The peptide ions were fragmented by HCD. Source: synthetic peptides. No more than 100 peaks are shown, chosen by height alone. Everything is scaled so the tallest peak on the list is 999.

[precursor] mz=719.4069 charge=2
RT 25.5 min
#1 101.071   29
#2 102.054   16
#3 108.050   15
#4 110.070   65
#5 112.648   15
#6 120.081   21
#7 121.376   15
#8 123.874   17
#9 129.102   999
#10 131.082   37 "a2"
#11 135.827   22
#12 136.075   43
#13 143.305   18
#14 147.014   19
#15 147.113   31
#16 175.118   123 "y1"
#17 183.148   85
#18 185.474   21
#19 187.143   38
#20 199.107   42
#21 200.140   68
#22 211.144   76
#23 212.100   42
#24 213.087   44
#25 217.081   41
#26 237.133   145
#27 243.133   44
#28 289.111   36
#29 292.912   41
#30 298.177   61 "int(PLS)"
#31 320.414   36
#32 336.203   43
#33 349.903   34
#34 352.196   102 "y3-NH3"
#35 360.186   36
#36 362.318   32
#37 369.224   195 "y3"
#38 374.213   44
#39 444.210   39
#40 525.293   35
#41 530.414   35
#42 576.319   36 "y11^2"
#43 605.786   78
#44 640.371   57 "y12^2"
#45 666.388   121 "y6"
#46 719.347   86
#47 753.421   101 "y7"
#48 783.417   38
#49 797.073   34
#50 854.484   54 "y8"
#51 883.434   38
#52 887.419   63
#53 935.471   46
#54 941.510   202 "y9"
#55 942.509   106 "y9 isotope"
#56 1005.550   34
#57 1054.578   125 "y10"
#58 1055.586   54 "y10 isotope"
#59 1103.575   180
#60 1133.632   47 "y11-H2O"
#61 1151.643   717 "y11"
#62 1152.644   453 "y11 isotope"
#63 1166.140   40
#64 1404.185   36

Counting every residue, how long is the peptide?
Peptide length = 14 residues.

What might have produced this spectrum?
SAKPLSTSPSIPPR (prob. 0.99)

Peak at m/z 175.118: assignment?
That's y1 at m/z 175.118, in other words the last residue (R), charge 1+.

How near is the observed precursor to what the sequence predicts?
+0.4 ppm, based on a calculated m/z of 719.4066.